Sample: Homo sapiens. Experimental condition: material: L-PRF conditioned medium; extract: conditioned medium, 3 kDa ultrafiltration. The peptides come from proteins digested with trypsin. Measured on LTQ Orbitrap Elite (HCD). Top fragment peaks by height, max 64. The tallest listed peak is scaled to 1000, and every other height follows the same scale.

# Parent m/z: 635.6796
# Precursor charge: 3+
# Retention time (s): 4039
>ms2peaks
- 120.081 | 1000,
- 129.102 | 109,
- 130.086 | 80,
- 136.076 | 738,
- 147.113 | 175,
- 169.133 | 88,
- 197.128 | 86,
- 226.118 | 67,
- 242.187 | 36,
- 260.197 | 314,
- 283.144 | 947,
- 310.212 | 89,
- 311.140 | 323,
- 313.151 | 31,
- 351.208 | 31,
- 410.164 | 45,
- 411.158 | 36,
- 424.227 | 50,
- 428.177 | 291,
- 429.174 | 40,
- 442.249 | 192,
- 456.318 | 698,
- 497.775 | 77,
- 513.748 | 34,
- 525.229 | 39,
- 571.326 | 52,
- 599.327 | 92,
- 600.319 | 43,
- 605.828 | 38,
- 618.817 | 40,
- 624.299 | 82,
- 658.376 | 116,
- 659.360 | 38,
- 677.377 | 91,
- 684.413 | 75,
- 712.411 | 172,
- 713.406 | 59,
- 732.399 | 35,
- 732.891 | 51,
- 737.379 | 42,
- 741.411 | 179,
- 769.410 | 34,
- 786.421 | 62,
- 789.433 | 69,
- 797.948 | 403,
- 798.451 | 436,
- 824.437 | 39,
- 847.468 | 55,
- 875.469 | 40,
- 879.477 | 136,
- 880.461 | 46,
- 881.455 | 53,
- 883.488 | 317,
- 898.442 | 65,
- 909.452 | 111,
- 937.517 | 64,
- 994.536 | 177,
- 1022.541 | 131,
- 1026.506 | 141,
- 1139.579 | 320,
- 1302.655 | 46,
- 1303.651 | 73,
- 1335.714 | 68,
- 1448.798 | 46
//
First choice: FYLQNRSLPQSDPVLK
Conf.: firm
Chemical formula: C87H137N23O25; Monoisotopic mass: 1904.0156 Da; Precursor error: +0.7 ppm; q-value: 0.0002; Protein's organism: Homo sapiens; Neutral mass: 1904.017 Da; Order taken from the database: N5-S7, P9-Q10, S11-D12, P13-V14
Explained peaks: 120.081 -> imm(F); 283.144 -> a2+; 136.076 -> imm(Y); 456.318 -> y4+; 798.451 -> y14++ isotope; 797.948 -> y14++; 311.140 -> b2+; 883.488 -> y8+; 260.197 -> y2+; 428.177 -> internal-PQSD; 442.249 -> y8++; 741.411 -> y13++; 147.113 -> y1+; 879.477 -> y15++; 1022.541 -> b8+; 658.376 -> y6+; 909.452 -> b7+; 129.102 -> y1-H2O+; 677.377 -> y12++; 310.212 -> internal-PVL; 169.133 -> internal-PV-CO; 197.128 -> internal-PV; 624.299 -> internal-PQSDPV; 130.086 -> y1-NH3+; 789.433 -> y14-NH3++; 226.118 -> internal-PQ; 732.891 -> y13-NH3++; 424.227 -> b3+; 525.229 -> internal-PQSDP; 242.187 -> y2-H2O+; 732.399 -> y13-H2O++; 769.410 -> y7-NH3+; 313.151 -> internal-PQS